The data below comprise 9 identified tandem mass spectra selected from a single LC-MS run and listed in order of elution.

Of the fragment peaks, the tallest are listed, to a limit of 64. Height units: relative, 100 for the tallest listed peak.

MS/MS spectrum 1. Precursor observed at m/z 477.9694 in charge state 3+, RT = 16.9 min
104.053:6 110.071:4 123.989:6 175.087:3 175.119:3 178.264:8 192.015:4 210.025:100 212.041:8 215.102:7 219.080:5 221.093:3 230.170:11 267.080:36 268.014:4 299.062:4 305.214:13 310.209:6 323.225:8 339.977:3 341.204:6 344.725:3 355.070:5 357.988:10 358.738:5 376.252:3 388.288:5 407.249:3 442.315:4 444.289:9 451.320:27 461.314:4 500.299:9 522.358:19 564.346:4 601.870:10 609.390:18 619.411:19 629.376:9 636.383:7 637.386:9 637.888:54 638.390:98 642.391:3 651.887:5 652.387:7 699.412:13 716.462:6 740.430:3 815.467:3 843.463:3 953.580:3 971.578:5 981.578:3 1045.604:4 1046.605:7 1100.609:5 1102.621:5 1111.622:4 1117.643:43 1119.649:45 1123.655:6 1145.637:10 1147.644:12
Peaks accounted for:
m/z 305.21: intact tag
m/z 310.21: y3^2
m/z 358.74: y4^2
m/z 407.25: b5^2
m/z 451.32: y1
m/z 461.31: b1
m/z 522.36: y2
m/z 619.41: y3
m/z 642.39: b3-17
m/z 699.41: b4-17
m/z 716.46: y4
m/z 953.58: y7-18
m/z 971.58: y7
m/z 981.58: b7
Candidates: {"[+304.2071]-RPTGPPAK[+304.2071]": 0.99}

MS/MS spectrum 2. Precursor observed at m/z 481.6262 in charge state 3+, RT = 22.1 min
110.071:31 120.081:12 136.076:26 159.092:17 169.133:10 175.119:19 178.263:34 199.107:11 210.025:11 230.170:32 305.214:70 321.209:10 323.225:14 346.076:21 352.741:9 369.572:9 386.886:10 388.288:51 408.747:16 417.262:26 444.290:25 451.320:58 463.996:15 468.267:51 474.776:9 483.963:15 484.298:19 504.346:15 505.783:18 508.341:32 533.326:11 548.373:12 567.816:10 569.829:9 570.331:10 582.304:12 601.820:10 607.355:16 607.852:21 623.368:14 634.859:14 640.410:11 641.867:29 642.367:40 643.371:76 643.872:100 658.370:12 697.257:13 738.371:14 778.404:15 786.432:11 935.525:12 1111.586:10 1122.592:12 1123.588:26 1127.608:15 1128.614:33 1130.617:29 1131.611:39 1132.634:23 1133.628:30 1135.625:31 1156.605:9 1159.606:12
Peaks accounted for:
m/z 136.08: immonium Y
m/z 305.21: intact tag
m/z 451.32: y1
m/z 468.27: b5^2
m/z 508.34: y2
m/z 623.37: y3
m/z 640.41: b3-17
m/z 786.43: y4
m/z 935.53: b5
Candidates: {"[+304.2071]-RPVYDGK[+304.2071]": 0.90}

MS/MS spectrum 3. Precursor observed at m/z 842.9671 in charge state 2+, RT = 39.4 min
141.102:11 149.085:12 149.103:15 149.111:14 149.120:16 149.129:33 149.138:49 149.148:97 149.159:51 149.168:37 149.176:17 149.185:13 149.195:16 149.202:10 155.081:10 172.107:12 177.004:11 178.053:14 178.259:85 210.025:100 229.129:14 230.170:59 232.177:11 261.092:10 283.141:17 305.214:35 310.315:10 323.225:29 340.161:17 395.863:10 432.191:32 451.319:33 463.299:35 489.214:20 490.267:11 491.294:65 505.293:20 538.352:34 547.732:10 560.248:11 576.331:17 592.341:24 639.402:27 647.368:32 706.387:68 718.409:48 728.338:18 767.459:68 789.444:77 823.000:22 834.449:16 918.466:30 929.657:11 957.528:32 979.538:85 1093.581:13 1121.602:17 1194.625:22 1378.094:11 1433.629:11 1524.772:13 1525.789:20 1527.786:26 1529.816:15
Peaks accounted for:
m/z 305.21: intact tag
m/z 451.32: y1
m/z 463.30: a1
m/z 490.27: y7^2
m/z 491.29: b1
m/z 538.35: y2
m/z 592.34: b2
m/z 639.40: y3
m/z 706.39: b3
m/z 767.46: y5
m/z 834.45: prec-17^2
m/z 918.47: b5
m/z 979.54: y7
m/z 1093.58: y8
m/z 1194.63: y9
Candidates: {"[+304.2071]-WTNPDGATSK[+304.2071]": 0.90}

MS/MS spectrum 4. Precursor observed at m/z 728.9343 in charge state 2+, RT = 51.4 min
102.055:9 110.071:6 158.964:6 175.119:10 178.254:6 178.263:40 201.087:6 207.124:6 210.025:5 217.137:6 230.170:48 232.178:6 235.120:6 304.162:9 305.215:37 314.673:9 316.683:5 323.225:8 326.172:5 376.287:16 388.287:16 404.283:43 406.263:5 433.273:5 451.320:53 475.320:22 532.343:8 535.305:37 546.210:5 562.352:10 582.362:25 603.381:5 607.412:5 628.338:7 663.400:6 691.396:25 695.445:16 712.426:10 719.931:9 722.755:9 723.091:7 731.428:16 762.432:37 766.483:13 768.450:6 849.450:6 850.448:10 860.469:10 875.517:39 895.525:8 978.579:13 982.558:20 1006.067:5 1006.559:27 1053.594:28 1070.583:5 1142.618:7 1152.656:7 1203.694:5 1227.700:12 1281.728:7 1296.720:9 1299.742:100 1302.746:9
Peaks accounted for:
m/z 102.06: immonium E
m/z 201.09: internal-EA
m/z 305.22: intact tag
m/z 376.29: a1
m/z 404.28: b1
m/z 451.32: y1
m/z 475.32: b2
m/z 562.35: b3
m/z 582.36: y2
m/z 663.40: a4
m/z 691.40: b4
m/z 695.45: y3
m/z 719.93: prec-18^2
m/z 762.43: b5
m/z 766.48: y4
m/z 875.52: b6
m/z 895.53: y5
m/z 982.56: y6
m/z 1006.56: b7
m/z 1053.59: y7
Candidates: {"[+304.2071]-VASEALMK[+304.2071]": 0.90}

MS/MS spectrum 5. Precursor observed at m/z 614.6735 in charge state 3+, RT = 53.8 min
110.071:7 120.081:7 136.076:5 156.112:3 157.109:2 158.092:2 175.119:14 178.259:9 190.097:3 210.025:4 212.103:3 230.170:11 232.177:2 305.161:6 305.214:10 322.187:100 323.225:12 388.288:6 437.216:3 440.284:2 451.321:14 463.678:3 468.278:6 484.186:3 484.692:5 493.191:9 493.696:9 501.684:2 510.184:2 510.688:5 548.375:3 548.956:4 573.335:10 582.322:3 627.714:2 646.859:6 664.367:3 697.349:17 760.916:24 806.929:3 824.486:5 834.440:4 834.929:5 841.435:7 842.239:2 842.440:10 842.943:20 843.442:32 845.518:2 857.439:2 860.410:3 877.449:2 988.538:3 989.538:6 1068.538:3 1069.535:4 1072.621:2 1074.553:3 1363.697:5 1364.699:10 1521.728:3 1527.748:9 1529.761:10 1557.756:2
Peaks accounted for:
m/z 120.08: immonium F
m/z 136.08: immonium Y
m/z 157.11: y1-18
m/z 158.09: y1-17
m/z 175.12: y1
m/z 305.16: y2-17
m/z 305.21: intact tag
m/z 322.19: y2
m/z 437.22: y3
m/z 440.28: a1
m/z 468.28: b1
m/z 573.34: y6^2
m/z 582.32: b2
m/z 646.86: b5^2
m/z 697.35: b3
m/z 760.92: b7^2
m/z 824.49: internal-DYK[+304.2071]L
m/z 860.41: b4
Candidates: {"[+304.2071]-YNDYK[+304.2071]LDFR": 0.99}

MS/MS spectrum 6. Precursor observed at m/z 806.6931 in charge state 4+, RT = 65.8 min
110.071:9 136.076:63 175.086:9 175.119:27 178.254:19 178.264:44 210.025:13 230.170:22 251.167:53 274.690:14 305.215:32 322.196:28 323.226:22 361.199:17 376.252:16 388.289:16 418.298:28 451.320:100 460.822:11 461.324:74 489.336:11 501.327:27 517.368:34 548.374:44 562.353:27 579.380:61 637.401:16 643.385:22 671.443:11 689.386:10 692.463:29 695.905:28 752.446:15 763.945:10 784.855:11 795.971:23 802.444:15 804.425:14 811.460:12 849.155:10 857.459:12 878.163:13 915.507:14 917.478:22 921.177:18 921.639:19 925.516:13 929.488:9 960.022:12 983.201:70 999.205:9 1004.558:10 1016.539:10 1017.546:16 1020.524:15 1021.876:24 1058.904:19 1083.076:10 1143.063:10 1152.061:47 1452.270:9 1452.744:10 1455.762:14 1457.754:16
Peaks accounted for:
m/z 175.12: y1
m/z 251.17: y4^2
m/z 305.22: intact tag
m/z 376.25: b1
m/z 461.32: b3^2
m/z 489.34: b2
m/z 501.33: y4
m/z 695.91: b7^2
m/z 752.45: b8^2
m/z 795.97: b9^2
m/z 857.46: y8-18
m/z 917.48: y17^2
m/z 921.64: b3
m/z 925.52: b11^2
m/z 929.49: y9-17
m/z 960.02: b12-18^2
m/z 1083.08: b14^2
m/z 1143.06: y21-18^2
m/z 1152.06: y21^2
Candidates: {"[+304.2071]-ALK[+304.2071]PPC[+57.0215]DLSMQSVEIAGTTDGIRR": 0.90}

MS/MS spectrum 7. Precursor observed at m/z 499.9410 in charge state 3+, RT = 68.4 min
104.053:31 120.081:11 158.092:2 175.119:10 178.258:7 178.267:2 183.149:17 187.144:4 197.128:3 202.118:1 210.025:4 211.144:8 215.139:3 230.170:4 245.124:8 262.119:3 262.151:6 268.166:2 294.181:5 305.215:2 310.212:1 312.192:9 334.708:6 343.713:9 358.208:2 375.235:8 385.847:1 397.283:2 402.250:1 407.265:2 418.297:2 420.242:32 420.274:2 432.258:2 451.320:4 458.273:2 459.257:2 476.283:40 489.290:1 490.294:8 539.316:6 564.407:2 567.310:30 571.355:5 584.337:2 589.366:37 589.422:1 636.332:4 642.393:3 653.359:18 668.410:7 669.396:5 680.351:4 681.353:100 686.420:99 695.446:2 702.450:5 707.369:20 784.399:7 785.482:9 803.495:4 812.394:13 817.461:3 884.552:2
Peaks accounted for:
m/z 104.05: immonium M
m/z 120.08: immonium F
m/z 158.09: y1-17
m/z 175.12: y1
m/z 183.15: internal-PL-28
m/z 187.14: internal-LT-28
m/z 197.13: internal-LT-18
m/z 211.14: internal-PL
m/z 215.14: internal-LT
m/z 245.12: y2-17
m/z 262.12: internal-FN
m/z 262.15: y2
m/z 294.18: internal-PLT-18
m/z 305.22: intact tag
m/z 312.19: internal-PLT
m/z 334.71: y6-18^2
m/z 343.71: y6^2
m/z 358.21: y3-17
m/z 375.24: y3
m/z 420.24: b1
m/z 458.27: y4-18
m/z 459.26: y4-17
m/z 476.28: y4
m/z 539.32: a2
m/z 567.31: b2
m/z 571.36: y5-18
m/z 589.37: y5
m/z 653.36: a3
m/z 668.41: y6-18
m/z 669.40: y6-17
m/z 681.35: b3
m/z 686.42: y6
m/z 784.40: a4
m/z 812.39: b4
m/z 817.46: y7
Candidates: {"[+304.2071]-DFNMPLTISR": 0.99}

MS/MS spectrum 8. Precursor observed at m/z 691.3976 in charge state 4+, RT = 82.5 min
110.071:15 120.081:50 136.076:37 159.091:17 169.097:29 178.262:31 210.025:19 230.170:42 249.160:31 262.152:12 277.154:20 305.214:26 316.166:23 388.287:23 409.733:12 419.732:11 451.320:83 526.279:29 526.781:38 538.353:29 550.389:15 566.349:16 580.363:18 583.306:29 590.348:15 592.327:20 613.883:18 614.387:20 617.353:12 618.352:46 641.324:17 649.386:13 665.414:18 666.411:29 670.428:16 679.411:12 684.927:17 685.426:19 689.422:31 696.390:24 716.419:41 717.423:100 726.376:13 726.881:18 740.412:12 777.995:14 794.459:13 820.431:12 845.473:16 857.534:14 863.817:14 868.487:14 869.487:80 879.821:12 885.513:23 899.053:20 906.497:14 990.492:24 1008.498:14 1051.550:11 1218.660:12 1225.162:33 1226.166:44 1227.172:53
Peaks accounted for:
m/z 120.08: immonium F
m/z 159.09: immonium W
m/z 305.21: intact tag
m/z 451.32: y1
m/z 526.28: b6^2
m/z 526.78: b6^2+i
m/z 580.36: y2
m/z 641.32: b8^2
m/z 684.93: y6^2
m/z 685.43: y6^2+i
m/z 726.38: b10^2
m/z 726.88: b10^2+i
m/z 820.43: b4-17
m/z 1051.55: b6
Candidates: {"[+304.2071]-FNRDVDETIGWIK[+304.2071]EK[+304.2071]": 0.90}

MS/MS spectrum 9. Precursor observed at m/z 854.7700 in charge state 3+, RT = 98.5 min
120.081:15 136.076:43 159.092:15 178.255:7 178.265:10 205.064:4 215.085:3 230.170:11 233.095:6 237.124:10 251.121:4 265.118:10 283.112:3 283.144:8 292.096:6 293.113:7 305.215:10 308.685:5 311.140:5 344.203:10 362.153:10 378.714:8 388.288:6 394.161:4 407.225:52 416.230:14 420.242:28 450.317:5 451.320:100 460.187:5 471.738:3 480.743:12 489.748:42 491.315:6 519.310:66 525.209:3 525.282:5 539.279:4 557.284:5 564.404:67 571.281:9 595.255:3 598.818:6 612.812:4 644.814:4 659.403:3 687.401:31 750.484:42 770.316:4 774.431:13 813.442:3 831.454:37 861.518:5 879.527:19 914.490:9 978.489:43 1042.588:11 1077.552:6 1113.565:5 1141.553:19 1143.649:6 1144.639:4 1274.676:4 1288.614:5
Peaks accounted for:
m/z 120.08: immonium F
m/z 136.08: immonium Y
m/z 159.09: immonium W
m/z 205.06: internal-GM[+15.9949]
m/z 215.09: internal-MT-18
m/z 233.10: internal-MT
m/z 237.12: internal-TY-28
m/z 265.12: internal-TY
m/z 283.14: internal-YF-28
m/z 292.10: internal-SGM[+15.9949]
m/z 293.11: internal-YE
m/z 305.22: intact tag
m/z 311.14: internal-YF
m/z 394.16: internal-TYE
m/z 420.24: b1
m/z 451.32: y1
m/z 460.19: internal-PASGM[+15.9949]
m/z 491.32: a2
m/z 519.31: b2
m/z 564.40: y2
m/z 659.40: a4
m/z 687.40: b4
m/z 750.48: y3
m/z 774.43: b5
m/z 813.44: b6-18
m/z 831.45: b6
m/z 861.52: y4-18
m/z 879.53: y4
m/z 914.49: b7-64
m/z 978.49: b7
m/z 1042.59: y5
m/z 1077.55: b8-64
m/z 1141.55: b8
m/z 1274.68: y7
m/z 1288.61: b9
Candidates: {"[+304.2071]-DVPASGM[+15.9949]YFMTYEWLK[+304.2071]": 0.99}

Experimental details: The sample under study is from Mus musculus. enzyme=trypsin. Tandem mass spectra were obtained on Orbitrap Fusion Lumos by means of HCD fragmentation.